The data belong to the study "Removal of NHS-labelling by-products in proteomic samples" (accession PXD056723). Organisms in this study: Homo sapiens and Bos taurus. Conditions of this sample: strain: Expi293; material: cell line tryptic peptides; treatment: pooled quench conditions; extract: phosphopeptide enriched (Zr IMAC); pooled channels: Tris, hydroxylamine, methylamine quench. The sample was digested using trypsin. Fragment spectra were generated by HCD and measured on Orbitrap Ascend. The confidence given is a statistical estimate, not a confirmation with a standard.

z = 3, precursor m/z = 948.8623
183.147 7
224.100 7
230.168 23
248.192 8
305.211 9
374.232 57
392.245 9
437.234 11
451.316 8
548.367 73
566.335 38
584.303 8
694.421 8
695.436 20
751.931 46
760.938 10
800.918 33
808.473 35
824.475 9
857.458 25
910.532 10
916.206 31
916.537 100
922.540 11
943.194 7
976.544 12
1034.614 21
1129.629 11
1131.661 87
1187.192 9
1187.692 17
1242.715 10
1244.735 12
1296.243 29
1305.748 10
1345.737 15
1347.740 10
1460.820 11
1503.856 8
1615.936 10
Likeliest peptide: (+304.21)-S(+79.97)PILEEK(+304.21)DIPPLEFPK(+304.21)
How sure: confident
Modified residues: a TMTpro tag on the N-terminus, phosphorylation on S1, a TMTpro tag on K7 and a TMTpro tag on K16
Chemical formula: C111[13C]21H214N21[15N]6O38P
Matched intensity: 59%
Bond coverage: 8 of 15
Measured neutral mass: 2843.565 Da
Fragment assignments: y(1) 451.316, y(2) 548.367, y(3) 695.436, y(4) 824.475, y(6) 1034.614, y(7) 1131.661, y(7) 2+ 566.335, y(8) 1244.735, y(15) 2+ 1187.192, b(8) 2+ 800.918, b(9) 2+ 857.458, b(7)-H3PO4 2+ 694.421, b(8)-H3PO4 2+ 751.931, b(9)-H3PO4 1615.936, b(9)-H3PO4 2+ 808.473, precursor-H3PO4 3+ 916.206, precursor-NH3 3+ 943.194, internal-PPLE 437.234, internal-PPLEF 584.303, tag ion 305.211, y(15) 2+ 13C 1187.692